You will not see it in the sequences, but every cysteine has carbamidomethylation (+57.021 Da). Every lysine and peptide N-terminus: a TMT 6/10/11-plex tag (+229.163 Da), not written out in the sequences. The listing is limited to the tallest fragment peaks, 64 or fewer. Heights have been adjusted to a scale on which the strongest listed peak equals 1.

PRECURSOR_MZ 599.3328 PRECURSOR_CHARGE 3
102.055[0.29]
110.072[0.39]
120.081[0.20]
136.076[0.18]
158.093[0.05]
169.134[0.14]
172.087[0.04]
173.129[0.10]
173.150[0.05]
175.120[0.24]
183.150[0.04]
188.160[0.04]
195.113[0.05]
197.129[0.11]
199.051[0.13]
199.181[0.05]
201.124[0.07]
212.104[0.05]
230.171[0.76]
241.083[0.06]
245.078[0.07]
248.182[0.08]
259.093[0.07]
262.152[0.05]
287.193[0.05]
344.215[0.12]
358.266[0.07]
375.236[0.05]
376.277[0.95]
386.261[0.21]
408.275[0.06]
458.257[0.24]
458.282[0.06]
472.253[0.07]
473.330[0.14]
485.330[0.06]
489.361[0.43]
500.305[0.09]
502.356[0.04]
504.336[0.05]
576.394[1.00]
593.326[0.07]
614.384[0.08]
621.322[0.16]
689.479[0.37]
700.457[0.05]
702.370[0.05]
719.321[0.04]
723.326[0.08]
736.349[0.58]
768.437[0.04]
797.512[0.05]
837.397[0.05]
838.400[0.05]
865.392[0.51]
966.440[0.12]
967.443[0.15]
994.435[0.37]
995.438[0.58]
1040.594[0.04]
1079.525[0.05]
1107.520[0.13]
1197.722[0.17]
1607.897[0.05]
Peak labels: 376.277 is y1 | 489.361 is y2 | 576.394 is y3 | 689.479 is y4 | 344.215 is b1 | 458.257 is b2 | 621.322 is b3 | 736.349 is b4 | 865.392 is b5 | 994.435 is b6 | 1107.520 is b7 | 358.266 is y1-H2O | 719.321 is b4-NH3 | 837.397 is a5 | 966.440 is a6 | 1079.525 is a7 | 593.326 is parent-H2O(3+) | 173.129 is IS-CO internal | 201.124 is IS internal | 241.083 is EE-H2O internal | 245.078 is DE internal | 259.093 is EE internal | 102.055 is imm E | 136.076 is imm Y | 230.171 is whole tag
Best hit: NNYDEEIISLK
Match probability: 99%
Modified residues: only the fixed ones; Chemical formula: C74[13C]8H132N16[15N]2O26; Precursor mass error: -0.2 ppm; Share of listed intensity explained: 63%; Backbone bonds with an ion: 10 of 10; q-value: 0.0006; From protein: Desmoplakin (DSP, P15924); Protein's organism: Homo sapiens; Order not shown by the fragments: none

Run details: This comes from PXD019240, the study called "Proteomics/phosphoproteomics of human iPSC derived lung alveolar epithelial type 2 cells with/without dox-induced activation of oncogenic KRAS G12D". Species of origin: Homo sapiens. Experimental condition: strain: iPSC line with NKX2-1 GFP and SFTPC tdTomato reporters; material: iPSC-derived alveolar epithelial type 2 cells; genotype: doxycycline-inducible KRAS G12D in AAVS1; extract: whole proteome; tmt mix: doxycycline vs vehicle. The peptides come from proteins digested with trypsin. For these measurements the instrument was Q Exactive HF-X. Fragments with a clear isotope pattern were recalculated as singly charged ions.